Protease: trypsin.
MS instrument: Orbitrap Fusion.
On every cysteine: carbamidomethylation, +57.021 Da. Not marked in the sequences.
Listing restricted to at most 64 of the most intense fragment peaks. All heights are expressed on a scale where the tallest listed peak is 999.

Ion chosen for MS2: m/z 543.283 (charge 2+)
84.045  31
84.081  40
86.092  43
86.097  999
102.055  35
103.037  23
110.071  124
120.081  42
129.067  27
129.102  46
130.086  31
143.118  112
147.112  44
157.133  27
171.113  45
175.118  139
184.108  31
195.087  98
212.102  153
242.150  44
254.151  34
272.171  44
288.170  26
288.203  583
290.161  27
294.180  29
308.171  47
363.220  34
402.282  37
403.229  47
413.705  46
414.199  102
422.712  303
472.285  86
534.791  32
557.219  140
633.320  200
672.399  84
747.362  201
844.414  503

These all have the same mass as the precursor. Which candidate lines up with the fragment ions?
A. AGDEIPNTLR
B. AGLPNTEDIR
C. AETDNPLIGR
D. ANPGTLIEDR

Best fit: B
b and y ions matched in the spectrum: 3 for A, 9 for B, 1 for C and 1 for D.

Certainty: 0.99
Peak labels: y(1) at 175.118, y(2) at 288.203, y(3) at 403.229, y(5) at 633.320, y(6) at 747.362, y(7) at 844.414, y(7)^2+ at 422.712, b(2) at 129.067, b(3) at 242.150, y(7)-H2O^2+ at 413.705, y(7)-NH3^2+ at 414.199, int GL-CO at 143.118, int GL at 171.113, int PN-CO at 184.108, int PN at 212.102, int PNTED at 557.219, imm(E-H2O) at 84.045, imm(L/I) at 86.097, imm(E) at 102.055